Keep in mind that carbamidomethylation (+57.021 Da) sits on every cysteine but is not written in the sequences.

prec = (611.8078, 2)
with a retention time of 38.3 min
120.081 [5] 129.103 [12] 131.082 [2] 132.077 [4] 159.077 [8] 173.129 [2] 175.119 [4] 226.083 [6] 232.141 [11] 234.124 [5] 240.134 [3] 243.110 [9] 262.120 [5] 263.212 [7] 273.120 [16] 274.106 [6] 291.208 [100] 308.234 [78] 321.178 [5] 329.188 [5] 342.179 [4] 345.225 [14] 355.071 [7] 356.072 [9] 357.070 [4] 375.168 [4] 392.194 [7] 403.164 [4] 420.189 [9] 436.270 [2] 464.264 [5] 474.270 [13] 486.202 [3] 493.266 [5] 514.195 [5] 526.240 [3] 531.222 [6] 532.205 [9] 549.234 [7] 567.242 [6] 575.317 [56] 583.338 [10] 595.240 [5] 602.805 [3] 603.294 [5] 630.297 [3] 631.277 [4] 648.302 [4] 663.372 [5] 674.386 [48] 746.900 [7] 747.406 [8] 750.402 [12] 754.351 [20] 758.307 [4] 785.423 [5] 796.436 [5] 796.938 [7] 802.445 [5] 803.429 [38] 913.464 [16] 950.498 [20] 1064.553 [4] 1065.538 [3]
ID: TGNFQ[Deamidated]VTELGR [almost certain]
Modified residues: deamidation on Q5; Molecular formula: C52H83N15O19; Calculated monoisotopic mass: 1221.5990 Da; Bond coverage: 9 of 10; Protein match: U5 small nuclear ribonucleoprotein 200 kDa helicase (SNRNP200, O75643); Protein positions: 976-986; Taxon: Homo sapiens; Measured neutral mass: 1221.601 Da
Peak assignments:
120.081 [5](immonium F) 129.103 [12](?) 131.082 [2](a2) 132.077 [4](?) 159.077 [8](b2) 173.129 [2](?) 175.119 [4](y1) 226.083 [6](?) 232.141 [11](y2) 234.124 [5](internal NF-CO) 240.134 [3](?) 243.110 [9](?) 262.120 [5](internal NF) 263.212 [7](?) 273.120 [16](b3) 274.106 [6](?) 291.208 [100](?) 308.234 [78](?) 321.178 [5](?) 329.188 [5](?) 342.179 [4](?) 345.225 [14](y3) 355.071 [7](?) 356.072 [9](?) 357.070 [4](?) 375.168 [4](?) 392.194 [7](a4) 403.164 [4](b4-NH3) 420.189 [9](b4) 436.270 [2](?) 464.264 [5](?) 474.270 [13](y4) 486.202 [3](?) 493.266 [5](?) 514.195 [5](?) 526.240 [3](?) 531.222 [6](b5-H2O) 532.205 [9](b5-NH3) 549.234 [7](b5) 567.242 [6](?) 575.317 [56](y5) 583.338 [10](?) 595.240 [5](?) 602.805 [3](precursor-H2O²⁺) 603.294 [5](precursor-NH3²⁺) 630.297 [3](b6-H2O) 631.277 [4](b6-NH3) 648.302 [4](b6) 663.372 [5](?) 674.386 [48](y6) 746.900 [7](?) 747.406 [8](?) 750.402 [12](?) 754.351 [20](?) 758.307 [4](?) 785.423 [5](y7-H2O) 796.436 [5](?) 796.938 [7](?) 802.445 [5](?) 803.429 [38](y7) 913.464 [16](?) 950.498 [20](y8) 1064.553 [4](?) 1065.538 [3](?)

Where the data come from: The biological source of the sample is Homo sapiens. The protein sample was treated with trypsin for digestion. Precursors were fragmented using HCD.